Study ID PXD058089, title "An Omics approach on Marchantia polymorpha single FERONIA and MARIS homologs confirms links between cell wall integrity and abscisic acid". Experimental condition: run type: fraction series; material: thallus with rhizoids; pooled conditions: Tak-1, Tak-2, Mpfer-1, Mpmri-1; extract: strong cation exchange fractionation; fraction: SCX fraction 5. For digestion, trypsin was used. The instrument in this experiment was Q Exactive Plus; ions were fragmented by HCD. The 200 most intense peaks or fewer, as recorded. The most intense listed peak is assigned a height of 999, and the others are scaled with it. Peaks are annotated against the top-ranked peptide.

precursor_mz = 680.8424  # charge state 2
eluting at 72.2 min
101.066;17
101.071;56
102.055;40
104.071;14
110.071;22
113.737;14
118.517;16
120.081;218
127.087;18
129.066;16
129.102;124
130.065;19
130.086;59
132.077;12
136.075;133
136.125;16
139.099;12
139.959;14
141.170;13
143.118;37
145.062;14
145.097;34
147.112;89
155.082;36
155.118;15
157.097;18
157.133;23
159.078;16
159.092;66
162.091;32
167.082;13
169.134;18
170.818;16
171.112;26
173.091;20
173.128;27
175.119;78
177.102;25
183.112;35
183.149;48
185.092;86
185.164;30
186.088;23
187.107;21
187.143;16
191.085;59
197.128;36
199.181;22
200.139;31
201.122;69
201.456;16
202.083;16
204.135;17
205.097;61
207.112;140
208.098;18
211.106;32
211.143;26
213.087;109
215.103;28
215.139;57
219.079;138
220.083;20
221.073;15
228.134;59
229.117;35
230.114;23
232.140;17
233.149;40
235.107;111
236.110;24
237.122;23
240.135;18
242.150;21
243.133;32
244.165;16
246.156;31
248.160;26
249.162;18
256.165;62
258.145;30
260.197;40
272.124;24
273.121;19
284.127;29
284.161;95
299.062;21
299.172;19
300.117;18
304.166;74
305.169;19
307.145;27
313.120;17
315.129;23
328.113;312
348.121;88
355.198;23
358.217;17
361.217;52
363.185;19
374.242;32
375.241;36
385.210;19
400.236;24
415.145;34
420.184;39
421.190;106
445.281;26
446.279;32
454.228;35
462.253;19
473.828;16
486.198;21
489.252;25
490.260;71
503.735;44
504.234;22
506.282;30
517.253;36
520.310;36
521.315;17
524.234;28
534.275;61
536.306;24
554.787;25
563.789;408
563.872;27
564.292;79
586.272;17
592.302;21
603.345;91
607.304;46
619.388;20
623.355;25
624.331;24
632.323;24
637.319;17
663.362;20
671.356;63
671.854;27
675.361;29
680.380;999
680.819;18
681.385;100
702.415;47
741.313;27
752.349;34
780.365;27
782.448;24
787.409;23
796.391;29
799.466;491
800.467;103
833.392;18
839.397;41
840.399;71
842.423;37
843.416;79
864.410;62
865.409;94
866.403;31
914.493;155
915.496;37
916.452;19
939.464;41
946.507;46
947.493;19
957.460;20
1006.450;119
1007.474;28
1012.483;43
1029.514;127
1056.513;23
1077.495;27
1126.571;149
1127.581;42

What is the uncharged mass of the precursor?
The value is 1359.670 Da, the product of (m/z − 1.00728) and 2.

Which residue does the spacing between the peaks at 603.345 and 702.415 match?
The spacing of 99.070 matches valine (V), whose residue mass is 99.068.

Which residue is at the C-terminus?
R, arginine.

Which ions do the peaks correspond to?
799.466 = y7, 563.789 = y10 2+, 328.113 = int(PDD), 120.081 = imm F, 914.493 = y8, 1126.571 = y10, 207.112 = a2, 1029.514 = y9, 235.107 = b2, 800.467 = y7 13C, 603.345 = y5, 564.292 = y10 2+ 13C, 175.119 = y1, 304.166 = a3, 490.260 = y4, 361.217 = y3, 702.415 = y6, 607.304 = y11 2+, 1012.483 = y9-NH3, 1127.581 = y10 13C, 102.055 = imm E, 915.496 = y8 13C, 415.145 = int(SPDD), 524.234 = int(PDDPV), 554.787 = y10-H2O 2+, 400.236 = y7 2+, 236.110 = b2 13C, 305.169 = a3 13C, 300.117 = int(SPD), 637.319 = int(PDDPVI)

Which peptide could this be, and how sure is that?
  FSPDDPVIESVR: secure

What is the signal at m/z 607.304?
The identity of the m/z 607.304 peak is y11 2+: the last 11 residues (SPDDPVIESVR), charge 2+.

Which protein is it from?
MalT-like TPR region domain-containing protein (AXG93_1660s1420, A0A176VSH3), residues 557 to 568 (shared; other genes: 1).

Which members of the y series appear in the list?
y1, y3, y4, y5, y6, y7, y8, y9, y10 and y11.